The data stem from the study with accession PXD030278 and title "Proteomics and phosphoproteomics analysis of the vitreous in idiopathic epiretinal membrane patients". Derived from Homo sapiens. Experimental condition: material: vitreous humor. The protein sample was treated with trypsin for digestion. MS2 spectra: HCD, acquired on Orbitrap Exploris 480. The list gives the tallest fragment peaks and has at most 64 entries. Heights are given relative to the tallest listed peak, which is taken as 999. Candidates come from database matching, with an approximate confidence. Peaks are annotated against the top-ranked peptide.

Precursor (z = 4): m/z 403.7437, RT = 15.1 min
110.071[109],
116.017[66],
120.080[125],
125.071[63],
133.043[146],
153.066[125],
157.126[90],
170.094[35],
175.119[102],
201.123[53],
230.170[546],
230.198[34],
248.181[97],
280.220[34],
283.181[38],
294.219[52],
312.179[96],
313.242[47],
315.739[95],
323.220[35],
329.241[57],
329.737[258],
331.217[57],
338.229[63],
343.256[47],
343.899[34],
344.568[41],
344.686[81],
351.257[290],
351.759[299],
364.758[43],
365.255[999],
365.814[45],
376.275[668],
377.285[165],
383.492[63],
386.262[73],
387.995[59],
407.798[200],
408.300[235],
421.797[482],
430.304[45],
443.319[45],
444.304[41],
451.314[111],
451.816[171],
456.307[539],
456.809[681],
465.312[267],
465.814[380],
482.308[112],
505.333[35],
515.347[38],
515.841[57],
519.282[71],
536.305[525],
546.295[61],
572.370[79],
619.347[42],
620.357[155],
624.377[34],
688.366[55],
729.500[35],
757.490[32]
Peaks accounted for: 376.275 y1+ +K[TMT6plex]; 536.305 y2+ +C[Carbamidomethyl]; 294.219 b1++ +[TMT6plex]-K[TMT6plex]; 329.737 b2++ +A; 729.500 b3+ +A; 365.255 b3++; 421.797 b4++ +L; 465.312 b5++ +S; 519.282 y2-NH3+; 619.347 y3-CH4SO+; 456.307 b5-H2O++; 201.123 internal LS; 133.043 Imm-C(cam); 230.170 whole tag
Interpretation: [TMT6plex]-K[TMT6plex]AALSM[Oxidation]C[Carbamidomethyl]K[TMT6plex]
Probability correct: 99%
PTMs: a TMT 6/10/11-plex tag on the N-terminus, a TMT 6/10/11-plex tag on K1, oxidation on M6, carbamidomethylation on C7 and a TMT 6/10/11-plex tag on K8
Formula: C61[13C]12H129N14[15N]3O18S2
Mass error: +0.0 ppm
Explained intensity: 47%
Bond coverage: 7 of 7
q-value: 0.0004